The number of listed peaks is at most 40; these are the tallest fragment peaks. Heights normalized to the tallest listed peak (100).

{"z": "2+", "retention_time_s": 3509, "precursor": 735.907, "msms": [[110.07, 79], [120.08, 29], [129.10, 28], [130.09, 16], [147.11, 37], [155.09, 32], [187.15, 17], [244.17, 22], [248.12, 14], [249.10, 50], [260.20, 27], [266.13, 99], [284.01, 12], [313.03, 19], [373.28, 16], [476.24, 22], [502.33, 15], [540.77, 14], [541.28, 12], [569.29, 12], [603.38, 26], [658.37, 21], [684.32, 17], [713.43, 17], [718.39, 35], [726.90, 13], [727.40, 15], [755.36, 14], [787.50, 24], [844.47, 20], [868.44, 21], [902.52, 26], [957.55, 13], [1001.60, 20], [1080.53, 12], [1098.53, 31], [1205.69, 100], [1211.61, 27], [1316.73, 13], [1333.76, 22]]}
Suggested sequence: HQGFVDAITELLK
Probability: 0.99
Calculated monoisotopic mass: 1469.7878 Da
Intensity explained: 79%
Bond coverage: 11 of 12
From protein: Exocyst complex component 6 (EXOC6, Q8TAG9)
Organism: Homo sapiens
Observed mass: 1469.799 Da
Identified fragments:
immonium H	110.07
immonium F	120.08
y1-H2O	129.10
y1-NH3	130.09
y1	147.11
b2-H2O	248.12
b2-NH3	249.10
y2	260.20
b2	266.13
y3	373.28
b9-H2O 2+	476.24
y4	502.33
b10-H2O 2+	540.77
b5	569.29
y12-H2O 2+	658.37
b6	684.32
precursor-H2O 2+	726.90
precursor-H2O 2+ iso1	727.40
b7	755.36
y7	787.50
b8	868.44
y8	902.52
y9	1001.60
b10-H2O	1080.53
b10	1098.53
y11	1205.69
b11	1211.61
y12-NH3	1316.73
y12	1333.76

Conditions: The material is from Homo sapiens. Precursors were fragmented using HCD.